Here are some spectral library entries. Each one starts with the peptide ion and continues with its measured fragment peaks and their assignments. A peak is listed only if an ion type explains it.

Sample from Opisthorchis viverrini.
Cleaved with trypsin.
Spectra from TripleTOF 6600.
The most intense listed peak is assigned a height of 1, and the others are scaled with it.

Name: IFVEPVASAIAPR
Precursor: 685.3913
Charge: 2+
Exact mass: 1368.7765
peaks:
261.161[1.000] b2
1010.576[0.596] y10
360.226[0.425] b3
614.360[0.309] y6
233.161[0.309] a2
881.529[0.298] y9
120.079[0.269] Imm-F
489.267[0.255] b4
1109.624[0.255] y11
343.206[0.139] y3
527.328[0.133] y5
784.464[0.128] y8
376.187[0.106] int. FVE
456.297[0.106] y4
667.383[0.106] b6-H2O
247.144[0.094] int. FV
229.116[0.085] int. VE
505.788[0.064] y10^2
Conf.: secure, 99%